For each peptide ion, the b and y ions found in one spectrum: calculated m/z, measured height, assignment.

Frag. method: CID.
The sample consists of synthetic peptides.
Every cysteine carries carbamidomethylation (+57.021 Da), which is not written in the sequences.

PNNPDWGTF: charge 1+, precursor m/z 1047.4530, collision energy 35
326.146 | 8 (b3);
423.199 | 5 (b4);
510.235 | 7 (y4);
538.226 | 48 (b5);
722.314 | 100 (y6);
724.305 | 67 (b6);
781.326 | 20 (b7);
836.357 | 28 (y7);
882.374 | 43 (b8);
950.400 | 1 (y8)

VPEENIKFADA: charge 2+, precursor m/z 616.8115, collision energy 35
197.128 | 2 (b2);
205.082 | 3 (y2);
276.119 | 2 (y3);
326.171 | 2 (b3);
405.721 | 1 (b7++);
423.187 | 4 (y4);
455.214 | 4 (b4);
479.256 | 2 (b8++);
514.774 | 5 (b9++);
518.751 | 1 (y9++);
551.282 | 13 (y5);
567.277 | 100 (y10++);
569.257 | 3 (b5);
572.288 | 24 (b10++);
664.366 | 4 (y6);
682.341 | 9 (b6);
778.409 | 7 (y7);
810.436 | 8 (b7);
907.452 | 7 (y8);
957.504 | 3 (b8);
1028.541 | 6 (b9);
1036.495 | 9 (y9);
1133.547 | 3 (y10)

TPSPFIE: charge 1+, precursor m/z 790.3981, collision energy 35
261.145 | 13 (y2);
286.140 | 3 (b3);
383.193 | 2 (b4);
408.213 | 4 (y3);
505.266 | 100 (y4);
530.261 | 20 (b5);
592.298 | 43 (y5);
643.345 | 92 (b6);
689.350 | 9 (y6)

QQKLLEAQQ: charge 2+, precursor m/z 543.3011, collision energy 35
257.124 | 11 (b2);
275.135 | 12 (y2);
370.719 | 8 (b6++);
385.219 | 1 (b3);
406.237 | 8 (b7++);
415.243 | 2 (y7++);
470.267 | 18 (b8++);
475.215 | 4 (y4);
479.272 | 10 (y8++);
498.303 | 60 (b4);
588.299 | 33 (y5);
701.383 | 2 (y6);
811.467 | 44 (b7);
939.526 | 100 (b8)

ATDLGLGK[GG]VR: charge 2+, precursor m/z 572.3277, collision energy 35
173.092 | 1 (b2);
175.119 | 6 (y1);
274.187 | 17 (y2);
288.119 | 24 (b3);
372.230 | 4 (y6++);
401.203 | 12 (b4);
428.772 | 12 (y7++);
458.225 | 15 (b5);
486.285 | 24 (y8++);
516.325 | 20 (y3);
536.809 | 8 (y9++);
628.330 | 6 (b7);
686.431 | 33 (y5);
743.452 | 100 (y6);
856.536 | 13 (y7);
870.468 | 12 (b8);
969.536 | 11 (b9);
971.563 | 9 (y8)

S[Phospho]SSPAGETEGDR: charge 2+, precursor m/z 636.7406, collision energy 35
255.038 | 21 (b2);
290.146 | 2 (y2);
342.070 | 15 (b3);
347.167 | 12 (y3);
439.122 | 1 (b4);
466.209 | 67 (y9++);
476.210 | 11 (y4);
510.160 | 53 (b5);
567.181 | 3 (b6);
577.258 | 48 (y5);
696.224 | 15 (b7);
706.300 | 11 (y6);
763.322 | 33 (y7);
797.271 | 3 (b8);
834.359 | 3 (y8);
926.314 | 3 (b9);
931.412 | 100 (y9);
1018.444 | 3 (y10);
1098.362 | 4 (b11)

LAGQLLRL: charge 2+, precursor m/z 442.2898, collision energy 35
132.102 | 2 (y1);
185.128 | 35 (b2);
242.150 | 6 (b3);
288.203 | 29 (y2);
350.229 | 7 (y6++);
370.208 | 18 (b4);
376.742 | 53 (b7++);
385.748 | 5 (y7++);
401.287 | 35 (y3);
483.293 | 14 (b5);
514.371 | 38 (y4);
596.377 | 15 (b6);
642.430 | 6 (y5);
699.451 | 100 (y6);
752.478 | 10 (b7);
770.488 | 15 (y7)

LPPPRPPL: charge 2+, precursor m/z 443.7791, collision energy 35
211.144 | 30 (b2);
308.197 | 4 (b3);
326.207 | 2 (y3);
338.711 | 58 (y6++);
387.237 | 39 (y7++);
561.351 | 1 (b5);
579.361 | 6 (y5);
676.414 | 100 (y6)

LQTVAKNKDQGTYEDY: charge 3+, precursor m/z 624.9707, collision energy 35
182.081 | 2 (y1);
242.150 | 7 (b2);
297.108 | 6 (y2);
343.198 | 1 (b3);
499.785 | 2 (b9++);
589.214 | 1 (y4);
642.849 | 1 (b12++);
716.323 | 6 (y12++);
724.381 | 5 (b13++);
765.857 | 6 (y13++);
788.902 | 27 (b14++);
816.381 | 100 (y14++);
846.415 | 80 (b15++);
875.342 | 2 (y7);
880.410 | 4 (y15++)

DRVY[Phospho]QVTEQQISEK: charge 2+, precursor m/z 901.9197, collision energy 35
272.135 | 2 (b2);
276.155 | 2 (y2);
363.187 | 20 (y3);
371.204 | 3 (b3);
471.708 | 1 (b7++);
476.271 | 12 (y4);
481.743 | 2 (y8++);
536.229 | 2 (b8++);
600.258 | 3 (b9++);
604.330 | 6 (y5);
614.233 | 4 (b4);
664.288 | 3 (b10++);
716.821 | 2 (y11++);
720.830 | 3 (b11++);
732.389 | 19 (y6);
742.292 | 10 (b5);
764.346 | 2 (b12++);
828.867 | 2 (b13++);
841.360 | 32 (b6);
844.406 | 100 (y13++);
861.431 | 40 (y7);
942.408 | 7 (b7);
962.479 | 19 (y8);
1061.547 | 5 (y9);
1071.451 | 26 (b8);
1189.606 | 4 (y10);
1199.509 | 18 (b9);
1327.568 | 21 (b10);
1432.636 | 5 (y11);
1440.652 | 34 (b11);
1527.684 | 1 (b12);
1531.704 | 6 (y12);
1656.727 | 7 (b13)

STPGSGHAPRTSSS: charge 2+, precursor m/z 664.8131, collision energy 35
568.776 | 1 (b12++);
570.773 | 100 (y12++);
612.292 | 2 (b13++);
621.297 | 2 (y13++);
624.274 | 2 (b7);
634.315 | 10 (y6);
695.311 | 3 (b8);
705.353 | 6 (y7);
842.411 | 2 (y8);
899.433 | 2 (y9);
1043.486 | 1 (y11);
1140.539 | 3 (y12)

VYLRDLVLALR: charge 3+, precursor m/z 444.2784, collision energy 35
175.119 | 2 (y1);
236.666 | 22 (y4++);
263.139 | 10 (b2);
286.200 | 5 (y5++);
288.203 | 13 (y2);
324.179 | 2 (b5++);
359.240 | 40 (y3);
380.721 | 21 (b6++);
400.255 | 1 (y7++);
430.255 | 38 (b7++);
472.324 | 100 (y4);
478.306 | 6 (y8++);
486.797 | 12 (b8++);
522.316 | 9 (b9++);
532.324 | 3 (b4);
534.848 | 70 (y9++);
571.393 | 13 (y5);
578.858 | 2 (b10++);
616.380 | 27 (y10++);
647.351 | 2 (b5);
760.435 | 23 (b6);
859.504 | 16 (b7)